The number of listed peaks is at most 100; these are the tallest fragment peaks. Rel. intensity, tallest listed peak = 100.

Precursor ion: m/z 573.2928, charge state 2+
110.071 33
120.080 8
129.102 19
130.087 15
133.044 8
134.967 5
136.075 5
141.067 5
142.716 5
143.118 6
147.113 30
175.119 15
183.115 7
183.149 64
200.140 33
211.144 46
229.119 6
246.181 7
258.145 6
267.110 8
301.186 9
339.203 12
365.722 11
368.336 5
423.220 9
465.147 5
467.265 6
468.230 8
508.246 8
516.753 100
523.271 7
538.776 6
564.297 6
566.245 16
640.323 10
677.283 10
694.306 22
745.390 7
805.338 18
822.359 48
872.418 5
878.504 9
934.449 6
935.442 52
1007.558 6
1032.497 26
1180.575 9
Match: LPLQQC(+57.02)C(+57.02)VK - almost certain
Elemental formula: C48H84N14O14S2
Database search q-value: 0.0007
Organism: Homo sapiens
Observed mass: 1144.571 Da
Order not fixed by the main ion series: none
Interpreted peaks: 129.10 is y1-H2O, 130.09 is y1-NH3, 133.04 is immonium C(cam), 147.11 is y1, 183.15 is a2, 211.14 is b2, 246.18 is y2, 339.20 is internal PLQ, 468.23 is y7++, 516.75 is y8++, 566.25 is y4, 694.31 is y5, 805.34 is y6-NH3, 822.36 is y6, 935.44 is y7, 1032.50 is y8

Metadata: The sample derives from Homo sapiens. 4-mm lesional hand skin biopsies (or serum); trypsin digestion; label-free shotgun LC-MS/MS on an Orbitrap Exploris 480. Experimental condition: material: skin. For digestion, trypsin was used. Instrument: Orbitrap Exploris 480, HCD.